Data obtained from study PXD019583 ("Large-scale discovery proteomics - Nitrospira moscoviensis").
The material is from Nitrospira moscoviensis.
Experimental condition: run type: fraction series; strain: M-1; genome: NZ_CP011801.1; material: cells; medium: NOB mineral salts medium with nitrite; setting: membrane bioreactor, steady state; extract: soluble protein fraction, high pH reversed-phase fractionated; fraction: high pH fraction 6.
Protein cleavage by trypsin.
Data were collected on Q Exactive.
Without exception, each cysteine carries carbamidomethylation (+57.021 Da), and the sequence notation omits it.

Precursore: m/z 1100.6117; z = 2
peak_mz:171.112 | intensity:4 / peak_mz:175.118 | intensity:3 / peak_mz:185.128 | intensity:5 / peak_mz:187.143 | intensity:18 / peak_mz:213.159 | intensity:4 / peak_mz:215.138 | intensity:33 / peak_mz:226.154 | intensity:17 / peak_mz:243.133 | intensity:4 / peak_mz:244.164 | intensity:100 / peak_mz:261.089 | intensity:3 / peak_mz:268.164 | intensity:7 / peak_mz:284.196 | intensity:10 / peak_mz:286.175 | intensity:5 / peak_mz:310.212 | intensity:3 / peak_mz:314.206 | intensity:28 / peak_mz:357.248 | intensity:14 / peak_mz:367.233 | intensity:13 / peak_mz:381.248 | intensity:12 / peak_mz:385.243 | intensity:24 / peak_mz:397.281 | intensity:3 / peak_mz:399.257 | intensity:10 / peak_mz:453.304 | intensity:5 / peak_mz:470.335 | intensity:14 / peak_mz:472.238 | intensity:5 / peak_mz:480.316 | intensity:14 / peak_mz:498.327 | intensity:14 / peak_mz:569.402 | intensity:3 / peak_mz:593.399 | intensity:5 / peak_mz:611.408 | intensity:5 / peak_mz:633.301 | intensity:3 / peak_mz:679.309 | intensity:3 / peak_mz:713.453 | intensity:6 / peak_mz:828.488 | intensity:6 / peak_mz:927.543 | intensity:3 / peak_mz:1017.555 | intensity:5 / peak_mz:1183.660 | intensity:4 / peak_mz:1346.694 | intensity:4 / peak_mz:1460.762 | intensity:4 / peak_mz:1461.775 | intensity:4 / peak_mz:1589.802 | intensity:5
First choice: TLVALLENYQQVDGSVLIPK 99%
Chemical formula: C100H166N24O31 | Mass error: -2.8 ppm | Matched intensity: 86% | Source protein: Serine--tRNA ligase (serS, A0A0K2GAW0) | Location: 394-413 | Species: Nitrospira moscoviensis | Observed mass: 2199.209 Da | Stretches of unproven order: T1-L2, N8-Y9, G14-S15, P19-K20
Assignments: 244.16 y2 +PK | 357.25 y3 +I | 470.34 y4 +L | 569.40 y5 +V | 713.45 y7 +GS | 828.49 y8 +D | 927.54 y9 +V | 1183.66 y11 +QQ | 1460.76 y13 +NY | 1589.80 y14 +E | 215.14 b2 +TL | 314.21 b3 +V | 385.24 b4 +A | 498.33 b5 +L | 611.41 b6 +L | 1017.56 b9 +ENY | 226.15 y2-H2O | 453.30 y4-NH3 | 367.23 b4-H2O | 480.32 b5-H2O | 593.40 b6-H2O | 187.14 a2 | 171.11 internal VA | 185.13 internal AL | 213.16 internal LV | 243.13 internal LE | 284.20 internal LVA | 397.28 internal LVAL | 1461.78 y13 13C